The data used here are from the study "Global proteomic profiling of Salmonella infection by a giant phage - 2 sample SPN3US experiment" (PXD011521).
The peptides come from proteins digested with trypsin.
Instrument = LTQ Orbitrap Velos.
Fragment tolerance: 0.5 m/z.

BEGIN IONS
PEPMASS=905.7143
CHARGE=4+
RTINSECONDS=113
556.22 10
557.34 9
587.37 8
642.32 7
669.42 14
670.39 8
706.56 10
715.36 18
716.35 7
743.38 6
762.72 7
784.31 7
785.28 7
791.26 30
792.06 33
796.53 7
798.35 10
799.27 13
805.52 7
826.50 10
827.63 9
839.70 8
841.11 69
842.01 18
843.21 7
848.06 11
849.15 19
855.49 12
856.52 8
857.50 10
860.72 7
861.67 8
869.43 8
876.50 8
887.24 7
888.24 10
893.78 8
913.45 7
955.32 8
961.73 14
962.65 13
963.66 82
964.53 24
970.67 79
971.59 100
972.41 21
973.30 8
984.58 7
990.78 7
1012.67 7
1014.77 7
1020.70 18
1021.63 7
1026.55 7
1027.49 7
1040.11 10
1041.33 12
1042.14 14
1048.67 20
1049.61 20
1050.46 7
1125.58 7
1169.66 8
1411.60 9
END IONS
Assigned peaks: 587.37 y(5), 715.36 y(6), 1026.55 y(9), 963.66 y(18)++, 1048.67 y(20)++, 556.22 b(5), 669.42 b(6), 784.31 b(7), 855.49 b(8), 1411.60 b(14), 706.56 b(14)++, 848.06 b(17)++, 1169.66 b(12) or y(22)++, 716.35 y(6) isotope
Peptide call: IIDTLIDAGADALELGIPFSDPLADGPTIQNANLR, 90%
Theoretical neutral mass: 3618.8781 Da | Intensity explained: 23% | Bond coverage: 10 of 34 | Precursor neutral mass: 3618.828 Da